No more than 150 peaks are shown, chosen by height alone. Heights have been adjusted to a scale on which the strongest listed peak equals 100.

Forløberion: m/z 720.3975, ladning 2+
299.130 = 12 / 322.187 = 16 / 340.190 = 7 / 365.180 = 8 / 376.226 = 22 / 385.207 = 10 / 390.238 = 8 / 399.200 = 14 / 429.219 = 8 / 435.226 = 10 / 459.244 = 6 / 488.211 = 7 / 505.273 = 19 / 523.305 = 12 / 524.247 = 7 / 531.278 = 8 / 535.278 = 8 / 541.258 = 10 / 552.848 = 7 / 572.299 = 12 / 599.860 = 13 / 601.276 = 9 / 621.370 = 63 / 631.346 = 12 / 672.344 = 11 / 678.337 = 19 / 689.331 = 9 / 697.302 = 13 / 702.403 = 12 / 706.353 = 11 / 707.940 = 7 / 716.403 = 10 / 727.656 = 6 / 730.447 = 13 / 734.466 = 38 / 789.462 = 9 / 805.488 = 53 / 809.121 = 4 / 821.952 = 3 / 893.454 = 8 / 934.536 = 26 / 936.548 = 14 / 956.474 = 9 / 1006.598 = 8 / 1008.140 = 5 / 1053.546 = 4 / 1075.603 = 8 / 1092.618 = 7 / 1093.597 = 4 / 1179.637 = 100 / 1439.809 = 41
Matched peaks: y2 322.187; internal AEAL 385.207; b4 435.226; y4-17 505.273; y5 621.370; b7 706.353; y6 734.466; y7 805.488; y8 934.536; y10 1092.618; y11 1179.637
Top candidate: IFSSAEALVLSFR - secure, 99%
Modified residues: none; Monoisotopic mass: 1438.7820 Da; Precursor error: -1.1 ppm; Share of listed intensity explained: 46%; Source protein: Ubiquitin-protein ligase E3A (Ube3a, O08759); Position in protein: 151-163; Organism: Mus musculus; Measured neutral mass: 1438.780 Da; Order taken from the database: I1-F2, V9-S11, F12-R13

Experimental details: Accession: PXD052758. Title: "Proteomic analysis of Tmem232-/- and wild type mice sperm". Sample from Mus musculus. The peptides come from proteins digested with trypsin. Mass spectrometer used: timsTOF Pro. Fragment peaks have been charge-reduced to 1+ wherever their charge could be determined.